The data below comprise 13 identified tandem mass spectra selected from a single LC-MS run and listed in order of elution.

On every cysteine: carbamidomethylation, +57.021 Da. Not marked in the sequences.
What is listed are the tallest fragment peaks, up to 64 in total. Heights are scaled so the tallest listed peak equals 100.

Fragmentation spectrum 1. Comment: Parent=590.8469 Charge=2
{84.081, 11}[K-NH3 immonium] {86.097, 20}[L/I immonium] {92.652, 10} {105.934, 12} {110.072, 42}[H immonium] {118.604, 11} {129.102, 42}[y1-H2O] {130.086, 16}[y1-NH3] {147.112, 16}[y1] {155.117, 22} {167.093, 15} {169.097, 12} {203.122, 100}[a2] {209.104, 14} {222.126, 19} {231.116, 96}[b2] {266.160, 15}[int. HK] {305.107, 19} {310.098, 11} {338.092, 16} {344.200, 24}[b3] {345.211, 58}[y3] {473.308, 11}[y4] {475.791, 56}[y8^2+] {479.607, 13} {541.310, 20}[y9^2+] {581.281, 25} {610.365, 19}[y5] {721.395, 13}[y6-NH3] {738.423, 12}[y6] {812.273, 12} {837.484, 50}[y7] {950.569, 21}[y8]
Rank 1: VMIVQHKPTK [99%]
Protein match: cAMP-dependent protein kinase (PSYICH_LOCUS2986, A0A9P0G7V8)
Measured neutral mass: 1179.679 Da
Stretches of unproven order: P8-T9

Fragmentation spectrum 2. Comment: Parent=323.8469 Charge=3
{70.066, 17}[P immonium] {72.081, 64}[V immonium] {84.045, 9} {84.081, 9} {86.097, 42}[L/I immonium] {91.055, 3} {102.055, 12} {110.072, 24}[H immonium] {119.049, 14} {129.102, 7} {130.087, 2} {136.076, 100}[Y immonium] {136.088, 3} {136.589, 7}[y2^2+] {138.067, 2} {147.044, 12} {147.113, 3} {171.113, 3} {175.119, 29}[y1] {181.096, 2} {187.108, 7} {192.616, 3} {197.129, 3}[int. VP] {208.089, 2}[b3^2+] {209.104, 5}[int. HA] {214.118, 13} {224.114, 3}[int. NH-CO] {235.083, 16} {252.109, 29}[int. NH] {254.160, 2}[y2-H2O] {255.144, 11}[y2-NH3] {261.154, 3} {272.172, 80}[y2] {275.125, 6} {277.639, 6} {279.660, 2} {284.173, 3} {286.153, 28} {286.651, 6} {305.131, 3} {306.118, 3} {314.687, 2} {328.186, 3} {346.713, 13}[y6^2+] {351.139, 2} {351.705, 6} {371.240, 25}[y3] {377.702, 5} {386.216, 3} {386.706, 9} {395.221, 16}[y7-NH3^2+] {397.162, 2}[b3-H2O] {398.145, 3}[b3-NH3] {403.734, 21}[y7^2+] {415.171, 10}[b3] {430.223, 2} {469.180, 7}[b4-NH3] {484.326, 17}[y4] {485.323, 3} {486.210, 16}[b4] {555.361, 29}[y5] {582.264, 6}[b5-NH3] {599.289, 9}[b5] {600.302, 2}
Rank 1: YNHAIVPR [99%]
Protein match: non-specific serine/threonine protein kinase (PSYICH_LOCUS4557, A0A9P0CR31)
Measured neutral mass: 968.519 Da
Stretches of unproven order: none

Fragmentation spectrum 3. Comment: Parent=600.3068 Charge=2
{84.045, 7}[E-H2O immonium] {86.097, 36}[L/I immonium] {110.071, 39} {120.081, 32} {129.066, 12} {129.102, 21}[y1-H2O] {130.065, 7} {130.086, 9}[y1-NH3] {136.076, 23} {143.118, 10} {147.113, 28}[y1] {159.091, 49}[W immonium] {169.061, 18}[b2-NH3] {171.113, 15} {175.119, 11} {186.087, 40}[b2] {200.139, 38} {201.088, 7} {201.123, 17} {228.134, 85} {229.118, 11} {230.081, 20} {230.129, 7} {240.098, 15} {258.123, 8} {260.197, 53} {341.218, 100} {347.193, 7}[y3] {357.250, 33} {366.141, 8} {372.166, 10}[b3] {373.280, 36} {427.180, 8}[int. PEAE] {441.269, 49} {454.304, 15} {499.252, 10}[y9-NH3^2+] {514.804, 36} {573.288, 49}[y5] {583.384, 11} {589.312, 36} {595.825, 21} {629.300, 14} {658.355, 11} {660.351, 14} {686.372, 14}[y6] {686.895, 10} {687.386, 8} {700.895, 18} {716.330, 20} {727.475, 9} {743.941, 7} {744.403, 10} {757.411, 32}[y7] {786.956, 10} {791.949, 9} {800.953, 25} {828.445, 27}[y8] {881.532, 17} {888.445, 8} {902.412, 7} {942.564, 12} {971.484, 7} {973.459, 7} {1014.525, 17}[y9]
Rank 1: GQWAALPEAEK [99%]
Protein match: HMG box domain-containing protein (PSYICH_LOCUS6689, A0A9P0GE99)
Measured neutral mass: 1198.599 Da
Stretches of unproven order: G1-Q2, P7-E8, A9-E10

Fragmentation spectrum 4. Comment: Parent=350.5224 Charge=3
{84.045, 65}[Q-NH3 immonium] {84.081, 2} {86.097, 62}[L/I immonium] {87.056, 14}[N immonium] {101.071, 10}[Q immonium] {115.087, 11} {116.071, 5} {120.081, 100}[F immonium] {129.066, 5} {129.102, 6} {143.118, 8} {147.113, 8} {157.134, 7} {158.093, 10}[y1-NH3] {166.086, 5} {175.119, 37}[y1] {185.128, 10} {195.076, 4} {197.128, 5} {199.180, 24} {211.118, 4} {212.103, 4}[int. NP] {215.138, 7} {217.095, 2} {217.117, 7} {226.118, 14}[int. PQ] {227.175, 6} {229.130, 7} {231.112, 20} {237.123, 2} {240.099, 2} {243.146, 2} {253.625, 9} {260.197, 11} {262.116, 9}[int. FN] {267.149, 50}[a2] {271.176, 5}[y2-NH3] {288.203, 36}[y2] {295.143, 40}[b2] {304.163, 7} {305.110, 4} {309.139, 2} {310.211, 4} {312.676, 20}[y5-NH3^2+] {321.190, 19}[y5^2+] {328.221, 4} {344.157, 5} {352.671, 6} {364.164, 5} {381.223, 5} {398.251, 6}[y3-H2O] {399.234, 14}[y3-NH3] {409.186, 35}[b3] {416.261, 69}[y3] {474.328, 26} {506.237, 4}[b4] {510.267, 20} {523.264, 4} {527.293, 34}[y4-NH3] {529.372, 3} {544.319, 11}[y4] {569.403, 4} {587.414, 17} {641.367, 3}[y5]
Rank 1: FFNPQQLR [99%]
Protein match: Uncharacterized protein (PSYICH_LOCUS1702, A0A9P0CBI3)
Measured neutral mass: 1048.545 Da
Stretches of unproven order: none

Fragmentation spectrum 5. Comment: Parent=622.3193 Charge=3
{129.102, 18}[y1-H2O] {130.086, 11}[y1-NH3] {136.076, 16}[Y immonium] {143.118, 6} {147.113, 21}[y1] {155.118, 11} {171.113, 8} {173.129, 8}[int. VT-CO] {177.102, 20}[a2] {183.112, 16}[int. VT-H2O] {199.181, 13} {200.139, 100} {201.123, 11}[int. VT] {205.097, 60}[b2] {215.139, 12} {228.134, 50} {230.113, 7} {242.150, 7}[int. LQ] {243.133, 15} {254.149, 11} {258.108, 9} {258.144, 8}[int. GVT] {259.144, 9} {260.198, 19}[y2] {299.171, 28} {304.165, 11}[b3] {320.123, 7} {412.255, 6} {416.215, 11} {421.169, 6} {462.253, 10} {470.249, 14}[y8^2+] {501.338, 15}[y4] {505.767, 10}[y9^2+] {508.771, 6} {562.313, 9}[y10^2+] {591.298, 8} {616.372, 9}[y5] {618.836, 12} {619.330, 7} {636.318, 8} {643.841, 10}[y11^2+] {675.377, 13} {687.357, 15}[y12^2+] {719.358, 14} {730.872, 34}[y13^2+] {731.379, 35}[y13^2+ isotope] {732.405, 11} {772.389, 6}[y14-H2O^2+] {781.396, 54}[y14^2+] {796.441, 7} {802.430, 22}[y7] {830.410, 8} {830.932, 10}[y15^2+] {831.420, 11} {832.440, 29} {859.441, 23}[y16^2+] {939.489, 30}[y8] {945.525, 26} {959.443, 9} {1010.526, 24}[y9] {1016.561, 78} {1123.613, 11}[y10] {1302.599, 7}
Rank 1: FGVTSSYLAHADDLQIK [99%]
Protein match: Glutamate synthase [NADH] (PSYICH_LOCUS5645, A0A9P0GCQ0)
Measured neutral mass: 1863.936 Da
Stretches of unproven order: A11-D12, L14-Q15
Likely also present: NIALLQESLDK, 2+, precursor 622.35. Ions: 228.134 b2, 299.171 b3, 412.255 b4, 462.253 y4, 591.298 y5, 719.358 y6, 832.440 y7, 945.525 y8, 1016.561 y9

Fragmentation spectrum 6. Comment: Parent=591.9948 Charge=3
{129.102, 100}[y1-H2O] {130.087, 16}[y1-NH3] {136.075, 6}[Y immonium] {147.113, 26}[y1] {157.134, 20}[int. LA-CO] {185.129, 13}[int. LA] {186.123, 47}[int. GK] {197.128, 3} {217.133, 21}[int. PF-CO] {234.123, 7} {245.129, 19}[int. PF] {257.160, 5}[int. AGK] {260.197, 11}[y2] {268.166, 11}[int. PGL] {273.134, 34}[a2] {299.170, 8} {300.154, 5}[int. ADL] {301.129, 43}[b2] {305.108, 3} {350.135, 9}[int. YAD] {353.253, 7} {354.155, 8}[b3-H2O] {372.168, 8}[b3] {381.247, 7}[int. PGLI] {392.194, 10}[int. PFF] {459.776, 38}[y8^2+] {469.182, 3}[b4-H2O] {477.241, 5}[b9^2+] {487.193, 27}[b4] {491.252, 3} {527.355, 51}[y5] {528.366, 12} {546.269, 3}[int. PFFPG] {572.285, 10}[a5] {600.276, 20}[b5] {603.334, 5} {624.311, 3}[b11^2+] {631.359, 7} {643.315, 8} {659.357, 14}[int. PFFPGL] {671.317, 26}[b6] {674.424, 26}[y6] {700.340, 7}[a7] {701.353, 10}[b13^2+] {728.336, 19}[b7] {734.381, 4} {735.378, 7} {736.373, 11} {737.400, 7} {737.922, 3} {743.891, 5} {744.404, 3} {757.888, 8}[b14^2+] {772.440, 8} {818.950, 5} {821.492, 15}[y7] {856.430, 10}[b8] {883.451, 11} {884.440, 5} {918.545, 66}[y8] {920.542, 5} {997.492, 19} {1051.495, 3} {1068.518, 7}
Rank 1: HYADLAGKPFFPGLIK [99%]
Protein match: Nucleoside diphosphate kinase (PSYICH_LOCUS7384, A0A9P0CVI2)
Measured neutral mass: 1772.963 Da
Stretches of unproven order: H1-Y2, P12-G13

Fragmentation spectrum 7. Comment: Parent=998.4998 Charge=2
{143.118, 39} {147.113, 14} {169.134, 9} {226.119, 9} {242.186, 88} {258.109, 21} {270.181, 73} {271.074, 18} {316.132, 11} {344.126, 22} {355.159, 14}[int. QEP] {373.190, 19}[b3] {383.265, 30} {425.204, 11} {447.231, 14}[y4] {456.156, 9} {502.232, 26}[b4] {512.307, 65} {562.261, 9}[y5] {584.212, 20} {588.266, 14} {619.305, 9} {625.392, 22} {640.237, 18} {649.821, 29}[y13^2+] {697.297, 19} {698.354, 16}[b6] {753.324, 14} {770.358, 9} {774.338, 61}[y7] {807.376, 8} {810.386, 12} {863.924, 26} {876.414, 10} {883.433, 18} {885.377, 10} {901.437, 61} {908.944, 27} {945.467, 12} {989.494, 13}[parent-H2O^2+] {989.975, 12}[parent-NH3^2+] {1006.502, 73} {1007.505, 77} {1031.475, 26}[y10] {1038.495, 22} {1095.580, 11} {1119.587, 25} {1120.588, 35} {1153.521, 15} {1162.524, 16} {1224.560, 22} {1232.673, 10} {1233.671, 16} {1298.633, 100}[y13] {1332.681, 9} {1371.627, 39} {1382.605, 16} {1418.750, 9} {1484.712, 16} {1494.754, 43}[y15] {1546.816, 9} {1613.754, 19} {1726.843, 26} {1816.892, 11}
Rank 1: LMQEPVPGISAVPDDSNAR [90%]
Protein match: UBC core domain-containing protein (PSYICH_LOCUS4438, A0A9P0G863)
Measured neutral mass: 1994.985 Da
Stretches of unproven order: L1-Q3, P5-V6, P7-I9, S10-V12, P13-D14, S16-R19

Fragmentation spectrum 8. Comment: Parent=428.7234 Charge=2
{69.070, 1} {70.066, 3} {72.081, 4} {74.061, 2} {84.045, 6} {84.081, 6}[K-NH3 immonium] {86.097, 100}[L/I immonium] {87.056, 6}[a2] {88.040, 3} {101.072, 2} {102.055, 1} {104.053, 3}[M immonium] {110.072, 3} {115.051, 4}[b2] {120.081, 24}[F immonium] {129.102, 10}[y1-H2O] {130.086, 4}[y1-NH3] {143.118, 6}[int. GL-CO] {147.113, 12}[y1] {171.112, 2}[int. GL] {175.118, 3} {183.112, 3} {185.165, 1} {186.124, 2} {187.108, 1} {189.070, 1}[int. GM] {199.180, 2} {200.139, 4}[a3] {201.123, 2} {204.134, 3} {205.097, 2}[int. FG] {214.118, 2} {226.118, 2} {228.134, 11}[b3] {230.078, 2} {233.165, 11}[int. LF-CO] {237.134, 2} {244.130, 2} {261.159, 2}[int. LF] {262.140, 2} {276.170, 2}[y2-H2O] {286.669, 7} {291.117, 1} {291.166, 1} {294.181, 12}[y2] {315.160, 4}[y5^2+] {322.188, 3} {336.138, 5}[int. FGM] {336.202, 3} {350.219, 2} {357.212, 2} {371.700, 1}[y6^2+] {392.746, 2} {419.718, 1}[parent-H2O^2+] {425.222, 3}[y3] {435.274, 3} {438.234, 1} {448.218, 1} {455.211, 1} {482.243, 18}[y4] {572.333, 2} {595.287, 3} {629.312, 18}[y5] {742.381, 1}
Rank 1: GGLFGMFK [99%]
Protein match: Ankyrin-2 (PSYICH_LOCUS9290, A0A9P0CU19)
Measured neutral mass: 855.432 Da
Stretches of unproven order: none

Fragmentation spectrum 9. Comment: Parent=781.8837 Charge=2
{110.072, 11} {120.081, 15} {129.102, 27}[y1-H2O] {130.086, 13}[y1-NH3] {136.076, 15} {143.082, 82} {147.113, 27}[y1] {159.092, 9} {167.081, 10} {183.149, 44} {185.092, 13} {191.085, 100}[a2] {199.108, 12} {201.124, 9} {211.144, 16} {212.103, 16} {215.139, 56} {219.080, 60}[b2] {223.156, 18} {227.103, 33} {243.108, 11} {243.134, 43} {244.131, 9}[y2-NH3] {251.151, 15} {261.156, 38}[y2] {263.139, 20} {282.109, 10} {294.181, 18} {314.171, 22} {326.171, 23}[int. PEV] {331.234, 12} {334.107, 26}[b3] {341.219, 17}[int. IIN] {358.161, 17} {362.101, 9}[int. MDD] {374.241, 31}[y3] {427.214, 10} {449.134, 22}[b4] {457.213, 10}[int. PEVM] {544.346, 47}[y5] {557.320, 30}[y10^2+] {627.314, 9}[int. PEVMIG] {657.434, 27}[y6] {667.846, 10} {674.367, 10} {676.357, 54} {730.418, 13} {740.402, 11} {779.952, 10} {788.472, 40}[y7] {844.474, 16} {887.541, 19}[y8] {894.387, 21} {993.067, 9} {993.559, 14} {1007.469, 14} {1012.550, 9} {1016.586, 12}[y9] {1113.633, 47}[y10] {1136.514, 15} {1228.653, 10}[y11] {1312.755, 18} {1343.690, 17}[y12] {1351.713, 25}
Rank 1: SMDDPEVMIGIINK as its M+1 isotope [90%]
Measured neutral mass: 1561.753 Da (M+1 peak)
Stretches of unproven order: S1-M2, G10-I11

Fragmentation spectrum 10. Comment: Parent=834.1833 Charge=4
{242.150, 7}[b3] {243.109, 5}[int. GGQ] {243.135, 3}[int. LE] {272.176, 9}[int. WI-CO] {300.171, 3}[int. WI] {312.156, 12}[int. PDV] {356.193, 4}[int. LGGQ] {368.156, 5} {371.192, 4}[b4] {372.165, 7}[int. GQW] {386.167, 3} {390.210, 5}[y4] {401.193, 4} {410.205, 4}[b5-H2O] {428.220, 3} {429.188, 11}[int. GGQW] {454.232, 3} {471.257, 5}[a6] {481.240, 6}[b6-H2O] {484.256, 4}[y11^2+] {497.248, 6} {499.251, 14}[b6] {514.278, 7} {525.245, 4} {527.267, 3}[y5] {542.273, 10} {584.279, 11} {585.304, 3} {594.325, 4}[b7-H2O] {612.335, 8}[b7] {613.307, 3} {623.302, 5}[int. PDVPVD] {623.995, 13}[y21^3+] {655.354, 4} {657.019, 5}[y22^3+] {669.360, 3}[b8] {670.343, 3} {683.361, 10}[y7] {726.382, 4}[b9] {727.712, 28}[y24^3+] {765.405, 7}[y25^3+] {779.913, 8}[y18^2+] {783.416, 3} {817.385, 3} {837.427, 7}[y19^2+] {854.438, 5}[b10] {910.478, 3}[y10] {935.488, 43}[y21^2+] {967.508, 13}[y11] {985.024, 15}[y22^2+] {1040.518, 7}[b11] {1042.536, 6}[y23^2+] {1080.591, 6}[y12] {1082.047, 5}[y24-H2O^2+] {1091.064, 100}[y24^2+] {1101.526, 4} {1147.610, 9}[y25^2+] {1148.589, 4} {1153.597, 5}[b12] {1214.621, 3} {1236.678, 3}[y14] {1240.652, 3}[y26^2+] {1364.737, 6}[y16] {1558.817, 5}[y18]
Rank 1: GALEGALGGQWIPDVPVDGHGAGVIGGGIVGHGSAR [99%]
Protein match: Uncharacterized protein (PSYICH_LOCUS2887, A0A9P0G8D1)
Measured neutral mass: 3332.704 Da
Stretches of unproven order: G1-L3, G5-A6, P16-V17, G19-H20, G21-A22, G23-V24, G27-I29, V30-G31, G33-R36

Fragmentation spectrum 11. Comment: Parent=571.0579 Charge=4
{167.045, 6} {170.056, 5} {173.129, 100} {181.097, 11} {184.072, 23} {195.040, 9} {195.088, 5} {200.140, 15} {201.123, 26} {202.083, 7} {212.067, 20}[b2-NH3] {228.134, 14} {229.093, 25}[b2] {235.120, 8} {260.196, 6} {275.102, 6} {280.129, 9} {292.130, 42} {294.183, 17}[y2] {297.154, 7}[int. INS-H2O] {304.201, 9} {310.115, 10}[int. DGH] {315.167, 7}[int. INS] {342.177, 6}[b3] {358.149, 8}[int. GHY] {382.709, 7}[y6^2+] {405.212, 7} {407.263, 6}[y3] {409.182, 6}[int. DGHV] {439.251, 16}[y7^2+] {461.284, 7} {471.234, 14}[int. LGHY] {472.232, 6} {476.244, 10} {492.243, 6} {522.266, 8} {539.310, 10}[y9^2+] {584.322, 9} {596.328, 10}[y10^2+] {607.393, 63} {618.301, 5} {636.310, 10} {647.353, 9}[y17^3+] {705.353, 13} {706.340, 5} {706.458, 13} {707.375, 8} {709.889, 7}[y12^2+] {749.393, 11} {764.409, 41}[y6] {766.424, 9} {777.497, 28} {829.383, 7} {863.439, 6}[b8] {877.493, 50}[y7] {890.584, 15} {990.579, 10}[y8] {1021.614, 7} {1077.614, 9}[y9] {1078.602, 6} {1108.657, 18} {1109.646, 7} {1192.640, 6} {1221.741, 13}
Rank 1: NNIDGHVININSILGHYIFK [99%]
Protein match: Farnesol dehydrogenase-like (PSYICH_LOCUS7522, A0A9P0CMN1)
Measured neutral mass: 2280.202 Da
Stretches of unproven order: D4-I8, N9-I10, G15-Y17, F19-K20
Likely also present: SIYQLSMLAVPHLIK, 3+, precursor 571.66. Ions: 201.123 b2, 260.196 y2, 492.243 b4, 607.393 y5, 706.458 y6, 777.497 y7, 890.584 y8, 1108.657 y10, 1221.741 y11

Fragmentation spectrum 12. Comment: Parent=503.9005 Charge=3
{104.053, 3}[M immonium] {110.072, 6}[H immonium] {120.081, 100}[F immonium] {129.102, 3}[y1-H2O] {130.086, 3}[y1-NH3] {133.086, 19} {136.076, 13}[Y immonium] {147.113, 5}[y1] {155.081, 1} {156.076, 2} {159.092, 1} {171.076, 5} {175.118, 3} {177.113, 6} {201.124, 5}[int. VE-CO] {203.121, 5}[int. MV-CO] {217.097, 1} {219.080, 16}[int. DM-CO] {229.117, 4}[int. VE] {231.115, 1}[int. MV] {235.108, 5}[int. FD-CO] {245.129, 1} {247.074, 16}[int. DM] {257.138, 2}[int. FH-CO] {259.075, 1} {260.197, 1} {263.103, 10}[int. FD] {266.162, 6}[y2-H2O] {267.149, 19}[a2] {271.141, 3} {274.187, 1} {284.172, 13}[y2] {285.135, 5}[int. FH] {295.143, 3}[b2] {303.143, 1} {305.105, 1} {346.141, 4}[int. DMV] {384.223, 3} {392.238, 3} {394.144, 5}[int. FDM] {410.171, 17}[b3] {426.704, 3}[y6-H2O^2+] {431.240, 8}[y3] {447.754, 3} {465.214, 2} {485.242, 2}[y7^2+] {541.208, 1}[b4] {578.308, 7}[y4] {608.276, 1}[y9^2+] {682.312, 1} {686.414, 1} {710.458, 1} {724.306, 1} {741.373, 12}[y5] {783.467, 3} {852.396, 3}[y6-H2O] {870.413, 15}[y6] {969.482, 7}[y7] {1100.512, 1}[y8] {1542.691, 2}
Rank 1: FFDMVEYFFHK [99%]
Protein match: glutamate dehydrogenase [NAD(P)(+)] (PSYICH_LOCUS13718, A0A9P0D849)
Measured neutral mass: 1508.680 Da
Stretches of unproven order: none

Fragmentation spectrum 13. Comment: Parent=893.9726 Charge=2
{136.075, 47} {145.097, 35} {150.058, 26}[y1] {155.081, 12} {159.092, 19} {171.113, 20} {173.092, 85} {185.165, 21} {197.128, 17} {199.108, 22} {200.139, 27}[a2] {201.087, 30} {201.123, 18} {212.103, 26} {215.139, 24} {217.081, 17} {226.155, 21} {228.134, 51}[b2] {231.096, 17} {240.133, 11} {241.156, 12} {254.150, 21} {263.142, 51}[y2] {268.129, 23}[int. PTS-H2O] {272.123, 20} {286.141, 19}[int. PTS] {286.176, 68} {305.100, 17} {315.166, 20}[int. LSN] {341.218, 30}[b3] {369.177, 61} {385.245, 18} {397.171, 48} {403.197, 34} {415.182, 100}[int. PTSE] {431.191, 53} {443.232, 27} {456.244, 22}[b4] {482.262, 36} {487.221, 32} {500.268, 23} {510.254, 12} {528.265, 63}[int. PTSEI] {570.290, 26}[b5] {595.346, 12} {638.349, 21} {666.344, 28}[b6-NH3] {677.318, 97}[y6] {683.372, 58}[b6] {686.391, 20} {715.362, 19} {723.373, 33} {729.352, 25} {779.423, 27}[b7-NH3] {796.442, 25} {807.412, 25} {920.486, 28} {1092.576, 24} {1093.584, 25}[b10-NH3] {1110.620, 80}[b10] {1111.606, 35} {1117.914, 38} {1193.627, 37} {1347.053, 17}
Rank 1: NLLDNILSNIPTSEIM [90%]
Protein match: Hemolymph juvenile hormone binding protein (PSYICH_LOCUS113, A0A9P0CGA9)
Measured neutral mass: 1785.931 Da
Stretches of unproven order: N1-L2, L7-I10, P11-E14

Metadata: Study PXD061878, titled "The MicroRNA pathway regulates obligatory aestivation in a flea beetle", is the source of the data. The sample was prepared from Psylliodes chrysocephalus. The sample: material: whole body, adult females (pool of 4). For digestion, trypsin was used. Spectra were acquired by HCD fragmentation; the instrument was Q Exactive.